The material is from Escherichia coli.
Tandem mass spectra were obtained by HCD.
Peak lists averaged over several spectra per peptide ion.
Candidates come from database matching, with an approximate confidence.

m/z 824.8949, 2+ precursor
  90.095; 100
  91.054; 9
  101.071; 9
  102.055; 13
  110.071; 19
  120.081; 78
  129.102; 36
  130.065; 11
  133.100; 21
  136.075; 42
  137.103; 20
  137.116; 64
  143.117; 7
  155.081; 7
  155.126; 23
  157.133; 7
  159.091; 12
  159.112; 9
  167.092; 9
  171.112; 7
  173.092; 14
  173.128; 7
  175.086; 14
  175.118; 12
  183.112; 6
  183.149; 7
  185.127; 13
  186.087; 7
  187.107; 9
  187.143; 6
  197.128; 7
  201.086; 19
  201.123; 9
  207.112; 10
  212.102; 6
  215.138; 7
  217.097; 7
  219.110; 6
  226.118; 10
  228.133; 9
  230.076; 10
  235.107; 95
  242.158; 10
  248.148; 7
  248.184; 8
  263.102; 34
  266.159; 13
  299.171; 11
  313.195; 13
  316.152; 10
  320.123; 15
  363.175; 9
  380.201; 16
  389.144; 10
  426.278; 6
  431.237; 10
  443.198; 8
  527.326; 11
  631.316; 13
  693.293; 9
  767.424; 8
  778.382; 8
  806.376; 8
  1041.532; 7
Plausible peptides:
1. DFGSVDNFK[+8.0142]AEFEK[+8.0142], probability 90%
Modified residues: a heavy SILAC label on K9 and a heavy SILAC label on K14; Formula: C62[13C]12H105N13[15N]4O25; Theoretical neutral mass: 1647.7751 Da; Cleavages seen: 6 of 13; Protein match: Superoxide dismutase [Mn] (sodA, P00448); Residues: 106-119; Species: Escherichia coli; Stretches of unproven order: D1-F2, S4-F8, A10-E11, F12-E13
What each peak is: 155.126 is y1 | 431.237 is y3 | 631.316 is y5 | 767.424 is y6 | 263.102 is b2 | 320.123 is b3 | 137.116 is y1-H2O | 266.159 is y2-H2O | 389.144 is b4-H2O | 235.107 is a2 | 102.055 is imm E | 120.081 is imm F